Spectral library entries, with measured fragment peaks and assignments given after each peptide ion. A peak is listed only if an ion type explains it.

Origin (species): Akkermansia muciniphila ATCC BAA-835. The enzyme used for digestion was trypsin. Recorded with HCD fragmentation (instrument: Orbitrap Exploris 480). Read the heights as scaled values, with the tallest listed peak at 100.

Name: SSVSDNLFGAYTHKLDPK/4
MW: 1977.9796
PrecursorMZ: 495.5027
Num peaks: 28
101.11 3 immonium K
110.07 4 immonium H
120.08 62 immonium F
129.10 22 y1-H2O
136.08 7 immonium Y
147.08 9 a2
147.11 11 y1
175.07 9 b2
226.15 12 y2-H2O
244.17 100 y2
256.13 9 b3-H2O
317.11 8 internal SDN
430.19 4 internal SDNL
458.19 4 b5-H2O
476.20 4 b5
556.30 3 y10-H2O^2
565.30 20 y10^2
572.23 9 b6-H2O
573.22 4 b6-NH3
590.24 11 b6
600.37 4 y5
638.84 13 y11^2
685.31 4 b7-H2O
686.30 3 b7-NH3
703.32 8 b7
737.43 5 y6
838.47 6 y7
1129.60 3 y10
Certainty: very strong